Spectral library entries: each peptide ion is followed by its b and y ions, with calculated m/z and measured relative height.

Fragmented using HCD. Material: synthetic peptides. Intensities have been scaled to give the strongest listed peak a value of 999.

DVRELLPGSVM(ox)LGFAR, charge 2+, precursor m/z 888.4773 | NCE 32
BEGIN PEAKS
1. m/z 175.119 (108) y1
2. m/z 215.103 (15) b2
3. m/z 371.204 (77) b3
4. m/z 500.246 (46) b4
5. m/z 525.774 (15) y10^2
6. m/z 563.330 (31) y5
7. m/z 613.330 (46) b5
8. m/z 726.414 (169) b6
9. m/z 781.430 (31) y14^2
10. m/z 823.467 (31) b7
11. m/z 830.964 (999) y15^2
12. m/z 880.489 (46) b8
13. m/z 967.521 (15) b9
14. m/z 1050.540 (138) y10
15. m/z 1066.589 (15) b10
16. m/z 1163.624 (31) y11
END PEAKS

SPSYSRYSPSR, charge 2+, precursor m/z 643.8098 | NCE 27
BEGIN PEAKS
1. m/z 175.119 (999) y1
2. m/z 185.092 (190) b2
3. m/z 272.124 (90) b3
4. m/z 359.204 (210) y3
5. m/z 426.720 (60) y7^2
6. m/z 435.187 (70) b4
7. m/z 446.236 (160) y4
8. m/z 551.767 (200) y9^2
9. m/z 556.754 (90) b10^2
10. m/z 600.294 (120) y10^2
11. m/z 609.299 (300) y5
12. m/z 678.321 (150) b6
13. m/z 841.384 (110) b7
14. m/z 928.416 (290) b8
15. m/z 1112.501 (450) b10
END PEAKS

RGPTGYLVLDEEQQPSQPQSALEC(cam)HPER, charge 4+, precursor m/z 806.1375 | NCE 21
BEGIN PEAKS
1. m/z 373.203 (30) b7^2
2. m/z 401.214 (10) y3
3. m/z 422.737 (70) b8^2
4. m/z 479.279 (40) b9^2
5. m/z 536.793 (40) b10^2
6. m/z 545.923 (130) y14^3
7. m/z 588.609 (30) y15^3
8. m/z 601.314 (60) b11^2
9. m/z 631.295 (30) y16^3
10. m/z 632.315 (40) b6
11. m/z 662.309 (90) y11^2
12. m/z 665.836 (80) b12^2
13. m/z 726.338 (10) y12^2
14. m/z 729.865 (90) b13^2
15. m/z 745.399 (100) b7
16. m/z 769.854 (30) y13^2
17. m/z 793.361 (30) y20^3
18. m/z 793.894 (250) b14^2
19. m/z 818.381 (999) y14^2
20. m/z 844.468 (190) b8
21. m/z 882.410 (130) y15^2
22. m/z 946.439 (90) y16^2
23. m/z 957.552 (80) b9
24. m/z 1010.961 (40) y17^2
25. m/z 1011.468 (50) y8
26. m/z 1072.579 (40) b10
27. m/z 1075.482 (20) y18^2
28. m/z 1132.995 (60) y19^2
29. m/z 1189.537 (30) y20^2
30. m/z 1201.621 (40) b11
31. m/z 1330.664 (40) b12
32. m/z 1458.722 (20) b13
33. m/z 1586.781 (20) b14
END PEAKS

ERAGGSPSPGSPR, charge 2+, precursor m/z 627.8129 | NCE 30
BEGIN PEAKS
1. m/z 175.119 (70) y1
2. m/z 272.172 (110) y2
3. m/z 286.151 (150) b2
4. m/z 513.278 (120) y5
5. m/z 558.263 (40) b6
6. m/z 563.292 (999) y12^2
7. m/z 697.363 (200) y7
8. m/z 742.348 (120) b8
9. m/z 841.416 (30) y9
10. m/z 896.422 (30) b10
11. m/z 898.438 (120) y10
12. m/z 969.475 (230) y11
13. m/z 983.454 (180) b11
END PEAKS

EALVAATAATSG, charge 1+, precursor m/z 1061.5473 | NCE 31
BEGIN PEAKS
1. m/z 201.087 (375) b2
2. m/z 314.171 (999) b3
3. m/z 413.239 (562) b4
4. m/z 484.277 (849) b5
5. m/z 555.314 (674) b6
6. m/z 656.361 (475) b7
7. m/z 727.398 (512) b8
8. m/z 798.436 (212) b9
END PEAKS

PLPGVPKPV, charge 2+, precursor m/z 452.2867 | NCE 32
BEGIN PEAKS
1. m/z 118.086 (50) y1
2. m/z 211.144 (410) b2
3. m/z 215.139 (999) y2
4. m/z 343.234 (30) y3
5. m/z 347.218 (989) y7^2
6. m/z 365.218 (20) b4
7. m/z 403.760 (30) y8^2
8. m/z 440.287 (649) y4
9. m/z 464.287 (20) b5
10. m/z 539.355 (70) y5
11. m/z 596.377 (220) y6
12. m/z 693.429 (879) y7
13. m/z 806.513 (30) y8
END PEAKS

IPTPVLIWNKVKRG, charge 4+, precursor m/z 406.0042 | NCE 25
BEGIN PEAKS
1. m/z 211.144 (60) b2
2. m/z 312.192 (70) b3
3. m/z 334.207 (100) y8^3
4. m/z 351.224 (130) y6^2
5. m/z 360.235 (50) y3
6. m/z 371.901 (50) y9^3
7. m/z 409.245 (90) b4
8. m/z 437.275 (330) y11^3
9. m/z 444.264 (999) y7^2
10. m/z 459.304 (100) y4
11. m/z 470.958 (80) y12^3
12. m/z 500.806 (979) y8^2
13. m/z 503.308 (579) y13^3
14. m/z 508.313 (470) b5
15. m/z 557.348 (619) y9^2
16. m/z 606.882 (70) y10^2
17. m/z 621.397 (190) b6
18. m/z 655.409 (889) y11^2
19. m/z 701.442 (90) y6
20. m/z 705.933 (100) y12^2
END PEAKS

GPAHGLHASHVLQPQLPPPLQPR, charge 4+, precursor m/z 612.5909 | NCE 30
BEGIN PEAKS
1. m/z 226.119 (240) b3
2. m/z 305.687 (60) y5^2
3. m/z 354.214 (300) y6^2
4. m/z 363.178 (10) b4
5. m/z 402.740 (699) y7^2
6. m/z 435.899 (150) b13^3
7. m/z 468.249 (40) b14^3
8. m/z 483.239 (90) b10^2
9. m/z 510.936 (60) b15^3
10. m/z 513.314 (10) y4
11. m/z 532.773 (150) b11^2
12. m/z 533.283 (110) b6
13. m/z 548.630 (20) b16^3
14. m/z 589.315 (240) b12^2
15. m/z 610.367 (280) y5
16. m/z 613.332 (120) b18^3
17. m/z 653.344 (999) b13^2
18. m/z 670.342 (10) b7
19. m/z 701.871 (80) b14^2
20. m/z 707.420 (380) y6
21. m/z 741.379 (10) b8
22. m/z 765.900 (390) b15^2
23. m/z 804.473 (909) y7
24. m/z 822.442 (180) b16^2
25. m/z 917.557 (70) y8
26. m/z 965.470 (10) b10
27. m/z 1064.538 (40) b11
28. m/z 1177.623 (40) b12
29. m/z 1305.681 (90) b13
END PEAKS

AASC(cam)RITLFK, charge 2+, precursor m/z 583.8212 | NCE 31
BEGIN PEAKS
1. m/z 143.081 (130) b2
2. m/z 147.113 (649) y1
3. m/z 230.114 (50) b3
4. m/z 294.181 (629) y2
5. m/z 380.692 (120) b7^2
6. m/z 389.253 (20) y6^2
7. m/z 407.265 (90) y3
8. m/z 437.234 (60) b8^2
9. m/z 469.268 (20) y7^2
10. m/z 508.313 (110) y4
11. m/z 512.784 (180) y8^2
12. m/z 546.245 (120) b5
13. m/z 548.303 (240) y9^2
14. m/z 659.329 (60) b6
15. m/z 760.377 (360) b7
16. m/z 873.461 (999) b8
17. m/z 937.529 (90) y7
18. m/z 1020.530 (719) b9
19. m/z 1024.561 (230) y8
END PEAKS

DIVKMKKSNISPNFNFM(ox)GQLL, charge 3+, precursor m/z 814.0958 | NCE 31
BEGIN PEAKS
1. m/z 132.102 (166) y1
2. m/z 229.118 (545) b2
3. m/z 245.186 (681) y2
4. m/z 328.187 (136) b3
5. m/z 577.301 (45) y5
6. m/z 579.339 (197) b10^2
7. m/z 587.322 (166) b5
8. m/z 622.855 (333) b11^2
9. m/z 715.417 (121) b6
10. m/z 728.403 (272) b13^2
11. m/z 801.937 (333) b14^2
12. m/z 838.413 (61) y7
13. m/z 858.959 (999) b15^2
14. m/z 932.493 (651) b16^2
15. m/z 1006.011 (272) b17^2
16. m/z 1034.521 (197) b18^2
17. m/z 1098.551 (424) b19^2
18. m/z 1157.671 (121) b10
END PEAKS

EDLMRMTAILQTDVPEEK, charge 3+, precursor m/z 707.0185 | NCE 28
BEGIN PEAKS
1. m/z 147.113 (60) y1
2. m/z 245.077 (60) b2
3. m/z 276.155 (100) y2
4. m/z 358.161 (20) b3
5. m/z 405.198 (20) y3
6. m/z 409.201 (30) y7^2
7. m/z 473.230 (70) y8^2
8. m/z 474.717 (200) b8^2
9. m/z 502.251 (929) y4
10. m/z 529.772 (70) y9^2
11. m/z 531.260 (150) b9^2
12. m/z 587.802 (50) b10^2
13. m/z 601.319 (330) y5
14. m/z 645.302 (40) b5
15. m/z 651.831 (40) b11^2
16. m/z 702.355 (60) b12^2
17. m/z 716.346 (340) y6
18. m/z 815.927 (10) y14^2
19. m/z 817.394 (849) y7
20. m/z 877.391 (60) b7
21. m/z 881.447 (50) y15^2
22. m/z 937.989 (30) y16^2
23. m/z 945.452 (480) y8
24. m/z 948.428 (689) b8
25. m/z 1058.536 (220) y9
26. m/z 1061.512 (999) b9
27. m/z 1174.596 (300) b10
28. m/z 1302.654 (50) b11
END PEAKS

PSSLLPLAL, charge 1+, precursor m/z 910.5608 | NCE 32
BEGIN PEAKS
1. m/z 185.092 (70) b2
2. m/z 203.139 (50) y2
3. m/z 272.124 (310) b3
4. m/z 316.223 (40) y3
5. m/z 385.208 (999) b4
6. m/z 413.276 (899) y4
7. m/z 498.292 (500) b5
8. m/z 526.360 (120) y5
9. m/z 595.345 (160) b6
10. m/z 708.429 (80) b7
11. m/z 779.466 (90) b8
END PEAKS

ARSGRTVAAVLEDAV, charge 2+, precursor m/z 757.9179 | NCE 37
BEGIN PEAKS
1. m/z 118.086 (40) y1
2. m/z 189.123 (40) y2
3. m/z 228.146 (40) b2
4. m/z 315.178 (20) b3
5. m/z 364.712 (10) b7^2
6. m/z 400.230 (40) b8^2
7. m/z 435.749 (100) b9^2
8. m/z 485.283 (140) b10^2
9. m/z 541.825 (90) b11^2
10. m/z 606.346 (170) b12^2
11. m/z 663.860 (999) b13^2
12. m/z 699.378 (80) b14^2
13. m/z 870.490 (10) b9
14. m/z 969.559 (20) b10
15. m/z 1200.658 (10) y12
16. m/z 1287.690 (20) y13
END PEAKS